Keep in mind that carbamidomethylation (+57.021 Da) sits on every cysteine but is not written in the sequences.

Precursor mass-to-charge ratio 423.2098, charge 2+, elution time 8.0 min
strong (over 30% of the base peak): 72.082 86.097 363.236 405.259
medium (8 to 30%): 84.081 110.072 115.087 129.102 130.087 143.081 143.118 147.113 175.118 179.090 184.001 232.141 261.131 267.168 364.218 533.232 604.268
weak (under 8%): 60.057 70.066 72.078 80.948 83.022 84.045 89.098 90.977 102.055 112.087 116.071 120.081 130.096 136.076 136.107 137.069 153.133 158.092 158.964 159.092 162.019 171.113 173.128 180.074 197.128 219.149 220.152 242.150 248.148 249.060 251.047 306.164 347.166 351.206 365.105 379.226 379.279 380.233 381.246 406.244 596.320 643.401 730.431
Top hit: AAVAGEDGR - near certain
Modified residues: none | Error: +1.4 ppm | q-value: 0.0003 | Order not shown by the fragments: G5-E6
Annotation:
175.118 y1
232.141 y2
347.166 y3
533.232 y5
604.268 y6
143.081 b2
242.150 b3
158.092 y1-NH3
115.087 a2
72.082 imm. V
84.045 imm. E-H2O
102.055 imm. E
112.087 imm. R-NH3

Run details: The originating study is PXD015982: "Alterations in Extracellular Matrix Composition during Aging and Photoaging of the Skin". The material is from Homo sapiens. Recorded for this sample: material: skin, forearm (sun-exposed); extract: cellular fraction (NaCl/CHAPS). Protease: trypsin. Instrument used: LTQ Orbitrap Velos.